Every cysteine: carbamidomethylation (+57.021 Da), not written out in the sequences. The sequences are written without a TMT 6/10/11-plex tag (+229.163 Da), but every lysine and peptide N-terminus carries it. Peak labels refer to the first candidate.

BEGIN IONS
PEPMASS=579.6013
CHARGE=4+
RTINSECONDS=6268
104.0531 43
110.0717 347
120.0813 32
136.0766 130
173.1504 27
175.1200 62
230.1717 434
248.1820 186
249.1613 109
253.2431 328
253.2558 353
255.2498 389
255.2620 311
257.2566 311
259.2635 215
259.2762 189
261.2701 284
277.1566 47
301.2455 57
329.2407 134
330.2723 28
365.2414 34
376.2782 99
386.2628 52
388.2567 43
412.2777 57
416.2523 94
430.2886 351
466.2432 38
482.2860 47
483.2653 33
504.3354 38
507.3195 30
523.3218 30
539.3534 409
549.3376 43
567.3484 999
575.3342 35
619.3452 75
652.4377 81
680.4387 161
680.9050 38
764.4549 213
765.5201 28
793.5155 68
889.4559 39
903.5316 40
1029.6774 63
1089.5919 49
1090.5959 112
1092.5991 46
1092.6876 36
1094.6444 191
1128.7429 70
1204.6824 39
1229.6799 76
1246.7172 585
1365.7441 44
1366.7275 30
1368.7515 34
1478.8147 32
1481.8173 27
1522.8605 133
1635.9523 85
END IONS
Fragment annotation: {"110.0717": "Imm-H", "136.0766": "Imm-Y", "230.1717": "whole tag", "249.1613": "internal IY-CO", "277.1566": "internal IY", "301.2455": "a1", "329.2407": "b1", "376.2782": "y1", "388.2567": "b5-H2O 2+", "412.2777": "b2-H2O", "430.2886": "b2", "504.3354": "y2", "539.3534": "a3", "549.3376": "b3-H2O", "567.3484": "b3", "575.3342": "y7 2+", "652.4377": "a4", "680.4387": "b4", "764.4549": "y4", "765.5201": "a5", "793.5155": "b5", "903.5316": "y5-NH3", "1229.6799": "y8-NH3", "1246.7172": "y8", "1522.8605": "y10", "1635.9523": "y11"}
Candidates, best first:
1. VTHIIYIPTQRPYQK (0.99)
Mods: only the fixed ones; Precursor mass error: +8.4 ppm; Matched intensity: 54%; Backbone bonds with an ion: 10 of 14; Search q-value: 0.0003; Source protein: long-chain-fatty-acid--CoA ligase (MGAL_10B058556, A0A8B6EWM2); Location: 217-231; Precursor neutral mass: 2314.376 Da

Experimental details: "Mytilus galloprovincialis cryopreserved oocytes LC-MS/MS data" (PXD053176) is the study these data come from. The sample originates from Mytilus galloprovincialis. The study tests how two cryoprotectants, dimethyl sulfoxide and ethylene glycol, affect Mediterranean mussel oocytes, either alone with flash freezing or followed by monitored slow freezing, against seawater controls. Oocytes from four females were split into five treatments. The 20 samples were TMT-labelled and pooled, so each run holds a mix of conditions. Experimental condition: material: oocytes; multiplexed conditions: seawater control, DMSO 1.5 M, ethylene glycol 1.5 M, each cryoprotectant with flash freezing or monitored slow freezing; fraction: 8. The digest was prepared with trypsin. Tandem mass spectra were obtained on LTQ Orbitrap Elite.